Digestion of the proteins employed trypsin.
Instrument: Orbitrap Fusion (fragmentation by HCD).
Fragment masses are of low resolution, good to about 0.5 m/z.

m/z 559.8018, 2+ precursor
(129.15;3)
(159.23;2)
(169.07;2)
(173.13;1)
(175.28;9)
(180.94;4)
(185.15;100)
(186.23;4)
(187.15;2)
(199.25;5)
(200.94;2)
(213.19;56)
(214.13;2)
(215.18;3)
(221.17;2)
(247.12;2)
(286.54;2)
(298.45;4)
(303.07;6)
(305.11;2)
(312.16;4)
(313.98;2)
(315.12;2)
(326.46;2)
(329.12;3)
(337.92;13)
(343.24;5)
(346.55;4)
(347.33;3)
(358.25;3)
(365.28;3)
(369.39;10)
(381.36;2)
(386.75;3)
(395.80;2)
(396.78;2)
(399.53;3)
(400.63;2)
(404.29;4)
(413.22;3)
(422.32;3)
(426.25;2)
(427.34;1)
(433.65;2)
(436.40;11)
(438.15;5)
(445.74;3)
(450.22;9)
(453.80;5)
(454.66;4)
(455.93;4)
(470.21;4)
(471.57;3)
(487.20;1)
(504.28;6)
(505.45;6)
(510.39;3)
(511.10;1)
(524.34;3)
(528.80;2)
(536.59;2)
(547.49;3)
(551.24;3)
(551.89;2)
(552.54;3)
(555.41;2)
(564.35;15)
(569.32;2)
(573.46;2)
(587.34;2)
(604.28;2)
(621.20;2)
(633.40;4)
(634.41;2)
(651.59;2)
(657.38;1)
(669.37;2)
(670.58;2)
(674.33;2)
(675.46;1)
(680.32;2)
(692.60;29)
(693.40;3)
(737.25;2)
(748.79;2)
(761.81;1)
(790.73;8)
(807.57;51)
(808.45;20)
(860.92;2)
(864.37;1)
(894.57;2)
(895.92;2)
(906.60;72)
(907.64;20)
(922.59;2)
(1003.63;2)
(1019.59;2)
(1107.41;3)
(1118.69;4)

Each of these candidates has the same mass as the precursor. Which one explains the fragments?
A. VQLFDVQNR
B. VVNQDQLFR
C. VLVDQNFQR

Pick C, VLVDQNFQR.

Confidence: almost certain
Peaks accounted for: 175.28 y_1, 185.15 a_2, 213.19 b_2, 450.22 y_3, 555.41 b_5, 564.35 y_4, 692.60 y_5, 693.40 y_5 isotope, 807.57 y_6, 808.45 y_6 isotope, 906.60 y_7, 907.64 y_7 isotope